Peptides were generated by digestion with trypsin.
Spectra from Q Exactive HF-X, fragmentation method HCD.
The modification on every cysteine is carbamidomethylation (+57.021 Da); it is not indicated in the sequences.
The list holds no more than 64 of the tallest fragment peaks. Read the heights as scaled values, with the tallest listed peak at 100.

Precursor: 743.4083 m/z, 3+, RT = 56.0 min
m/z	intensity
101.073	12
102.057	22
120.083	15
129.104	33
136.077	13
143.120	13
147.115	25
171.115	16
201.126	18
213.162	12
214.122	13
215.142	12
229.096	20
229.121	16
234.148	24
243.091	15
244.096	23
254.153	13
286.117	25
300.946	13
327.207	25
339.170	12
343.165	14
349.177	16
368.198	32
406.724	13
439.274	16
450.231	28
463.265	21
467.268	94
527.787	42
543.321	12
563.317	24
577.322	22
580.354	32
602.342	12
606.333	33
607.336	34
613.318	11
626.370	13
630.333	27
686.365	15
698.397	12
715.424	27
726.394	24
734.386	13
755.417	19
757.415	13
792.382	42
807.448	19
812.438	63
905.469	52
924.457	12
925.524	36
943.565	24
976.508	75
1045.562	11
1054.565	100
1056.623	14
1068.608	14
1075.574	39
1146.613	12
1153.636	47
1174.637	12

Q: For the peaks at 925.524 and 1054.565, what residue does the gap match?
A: With a residue mass of 129.043, glutamate (E) matches the gap of 129.041.

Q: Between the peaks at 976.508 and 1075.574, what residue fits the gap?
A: A gap of 99.066 fits valine (V), residue mass 99.068.

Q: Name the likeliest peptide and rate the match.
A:
- RIQEVEGIEVVAINDLTDSK, probability 99%

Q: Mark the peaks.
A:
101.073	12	Imm-Q
102.057	22	Imm-E
120.083	15	unknown
129.104	33	y1-H2O
136.077	13	unknown
143.120	13	int(GI-CO)
147.115	25	y1
171.115	16	int(GI)
201.126	18	int(EV-CO)
213.162	12	unknown
214.122	13	unknown
215.142	12	int(LT)
229.096	20	unknown
229.121	16	int(EV)
234.148	24	y2
243.091	15	unknown
244.096	23	unknown
254.153	13	unknown
286.117	25	unknown
300.946	13	unknown
327.207	25	unknown
339.170	12	unknown
343.165	14	int(IND)
349.177	16	y3
368.198	32	unknown
406.724	13	b7^2+
439.274	16	unknown
450.231	28	unknown
463.265	21	b8^2+
467.268	94	unknown
527.787	42	b9^2+
543.321	12	unknown
563.317	24	unknown
577.322	22	b10^2+
580.354	32	unknown
602.342	12	unknown
606.333	33	unknown
607.336	34	unknown
613.318	11	unknown
626.370	13	b5
630.333	27	unknown
686.365	15	unknown
698.397	12	unknown
715.424	27	unknown
726.394	24	unknown
734.386	13	unknown
755.417	19	b6
757.415	13	unknown
792.382	42	y7
807.448	19	unknown
812.438	63	b7
905.469	52	y8
924.457	12	unknown
925.524	36	b8
943.565	24	unknown
976.508	75	y9
1045.562	11	unknown
1054.565	100	b9
1056.623	14	unknown
1068.608	14	unknown
1075.574	39	y10
1146.613	12	unknown
1153.636	47	b10
1174.637	12	y11

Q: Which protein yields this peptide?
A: Glyceraldehyde-3-phosphate dehydrogenase (gap, A0AAW9JVP1, Carnobacterium maltaromaticum), residues 20 to 39.